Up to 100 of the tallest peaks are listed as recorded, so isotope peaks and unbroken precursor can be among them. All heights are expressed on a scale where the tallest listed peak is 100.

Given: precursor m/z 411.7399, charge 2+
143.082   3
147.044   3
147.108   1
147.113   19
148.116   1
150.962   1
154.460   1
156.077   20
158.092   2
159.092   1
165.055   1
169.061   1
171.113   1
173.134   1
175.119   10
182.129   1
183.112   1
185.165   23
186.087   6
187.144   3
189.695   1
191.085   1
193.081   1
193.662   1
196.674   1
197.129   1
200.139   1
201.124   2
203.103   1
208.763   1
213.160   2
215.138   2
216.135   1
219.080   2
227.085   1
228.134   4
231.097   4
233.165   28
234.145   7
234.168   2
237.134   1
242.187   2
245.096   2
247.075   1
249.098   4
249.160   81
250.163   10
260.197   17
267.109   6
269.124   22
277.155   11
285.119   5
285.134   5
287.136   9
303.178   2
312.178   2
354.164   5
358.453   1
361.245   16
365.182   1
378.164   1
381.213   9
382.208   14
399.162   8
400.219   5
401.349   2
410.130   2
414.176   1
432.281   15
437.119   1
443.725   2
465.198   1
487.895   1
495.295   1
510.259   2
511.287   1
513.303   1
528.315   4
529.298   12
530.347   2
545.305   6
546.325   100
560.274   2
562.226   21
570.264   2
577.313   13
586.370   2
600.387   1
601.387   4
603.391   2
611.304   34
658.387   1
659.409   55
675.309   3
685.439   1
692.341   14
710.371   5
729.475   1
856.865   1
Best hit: YLNATLK
Confidence in the match: 0.99
Modifications: none | Chemical formula: C38H63N9O11 | Calculated mass: 821.4647 Da | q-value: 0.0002 | Source protein: Activating signal cointegrator 1 complex subunit 3 (Ascc3, E9PZJ8) | Organism: Mus musculus | Precursor neutral mass: 821.465 Da | Stretches of unproven order: none
Assigned peaks: 546.325 is y5, 249.160 is a2, 659.409 is y6, 269.124 is internal-NAT-H2O, 147.113 is y1, 260.197 is y2, 361.245 is y3, 432.281 is y4, 529.298 is y5-NH3, 277.155 is b2, 250.163 is a2 M+1, 287.136 is internal-NAT, 186.087 is internal-NA, 400.219 is internal-LNAT, 228.134 is internal-LN, 528.315 is y5-H2O, 187.144 is internal-TL-CO, 242.187 is y2-H2O, 158.092 is internal-NA-CO, 215.138 is internal-TL, 200.139 is internal-LN-CO, 197.129 is internal-TL-H2O, 148.116 is y1 M+1

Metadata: Source species: Mus musculus. Sample conditions: material: RNA pull-down eluate from differentiated neuronal cell lysate; extract: desthiobiotinylated RNA affinity purification. For digestion, trypsin was used. Data acquired on Q Exactive HF. Processing: isotope clusters collapsed and converted to charge 1; other peaks left as measured.